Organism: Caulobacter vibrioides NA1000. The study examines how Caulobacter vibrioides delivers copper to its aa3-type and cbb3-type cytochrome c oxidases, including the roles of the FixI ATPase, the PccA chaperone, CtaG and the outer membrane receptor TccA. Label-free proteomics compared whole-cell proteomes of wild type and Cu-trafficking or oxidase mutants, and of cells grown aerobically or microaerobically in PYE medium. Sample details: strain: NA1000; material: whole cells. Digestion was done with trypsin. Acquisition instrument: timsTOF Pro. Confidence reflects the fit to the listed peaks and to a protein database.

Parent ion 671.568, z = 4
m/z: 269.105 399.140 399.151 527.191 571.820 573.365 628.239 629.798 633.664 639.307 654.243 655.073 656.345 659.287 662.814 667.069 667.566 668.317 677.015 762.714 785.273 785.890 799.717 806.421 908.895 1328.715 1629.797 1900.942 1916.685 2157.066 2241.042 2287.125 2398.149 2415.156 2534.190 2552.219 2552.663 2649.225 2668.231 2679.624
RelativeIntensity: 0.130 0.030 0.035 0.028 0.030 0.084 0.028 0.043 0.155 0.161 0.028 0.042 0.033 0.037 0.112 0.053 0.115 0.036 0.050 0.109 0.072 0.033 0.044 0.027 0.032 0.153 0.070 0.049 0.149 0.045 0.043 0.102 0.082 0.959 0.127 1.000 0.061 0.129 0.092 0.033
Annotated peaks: {"573.365": "y5", "571.820": "y9²⁺", "1328.715": "y11", "1629.797": "y14", "633.664": "y16³⁺", "2157.066": "y18", "762.714": "y19³⁺", "2415.156": "y20", "2552.219": "y21", "269.105": "b2", "527.191": "b4", "785.273": "b6", "656.345": "y11-NH3²⁺", "2398.149": "y20-NH3", "2534.190": "y21-H2O", "667.069": "precursor-H2O⁴⁺"}
Top candidate: MHEEEEIRGEDADREFHLTIAR [fairly high, 90%]
Mods: none
Calculated mass: 2682.2456 Da
Matched intensity: 67%
Cleavages seen: 9 of 21
From protein: GntR-family transcriptional regulator (CCNA_02904, A0A0H3CAZ4)
Protein's organism: Caulobacter vibrioides
Observed mass: 2682.243 Da
Residues the ladder does not order: I7-R8, G9-D11, A12-D13, R14-H17, L18-R22